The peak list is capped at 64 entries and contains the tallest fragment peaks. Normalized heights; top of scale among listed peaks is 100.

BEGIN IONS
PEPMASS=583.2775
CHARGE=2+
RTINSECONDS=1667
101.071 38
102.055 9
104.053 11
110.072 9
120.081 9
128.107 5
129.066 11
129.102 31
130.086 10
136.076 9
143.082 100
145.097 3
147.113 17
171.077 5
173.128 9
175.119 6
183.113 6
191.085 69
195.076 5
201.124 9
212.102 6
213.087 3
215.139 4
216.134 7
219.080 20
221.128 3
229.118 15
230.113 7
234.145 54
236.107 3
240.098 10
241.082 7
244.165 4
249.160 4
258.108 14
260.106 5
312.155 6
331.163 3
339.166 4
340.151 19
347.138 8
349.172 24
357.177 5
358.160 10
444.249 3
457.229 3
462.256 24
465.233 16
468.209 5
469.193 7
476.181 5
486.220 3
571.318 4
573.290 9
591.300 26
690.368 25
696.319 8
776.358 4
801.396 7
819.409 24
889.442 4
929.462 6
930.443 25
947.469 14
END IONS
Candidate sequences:
1. SMQEVELDSK (0.99)
Chemical formula: C47H80N12O20S | Bond coverage: 8 of 9 | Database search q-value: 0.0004 | Organism: Drosophila melanogaster | Stretches of unproven order: S1-M2
Labelled peaks: imm(Q) 101.071, imm(E) 102.055, imm(M) 104.053, y1-H2O 129.102, y1-NH3 130.086, y1 147.113, a2 191.085, int. EV-CO 201.124, y2-H2O 216.134, b2 219.080, int. EV 229.118, int. QE-CO 230.113, y2 234.145, int. QE-H2O 240.098, int. QE 258.108, int. MQ 260.106, y3-H2O 331.163, int. QEV-H2O 339.166, int. EVE-H2O 340.151, b3 347.138, y3 349.172, int. QEV 357.177, int. EVE 358.160, y4-H2O 444.249, int. VELD 457.229, y4 462.256, y8-H2O 2+ 465.233, b4 476.181, int. QEVE 486.220, y5-H2O 573.290, y5 591.300, y6 690.368, y7-H2O 801.396, y7 819.409, y8-H2O 929.462, y8-NH3 930.443, y8 947.469

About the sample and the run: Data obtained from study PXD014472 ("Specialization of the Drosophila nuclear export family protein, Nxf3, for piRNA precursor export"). The sample derives from Drosophila melanogaster. Sample conditions: strain: w1118; material: ovary; genotype: wild type (control); time: 3-5 days old; treatment: Nxf3 immunoprecipitation; extract: anti-Nxf3 immunoprecipitate, on-bead trypsin digest. The sample was digested using trypsin. Fragmentation: HCD; instrument: Q Exactive HF.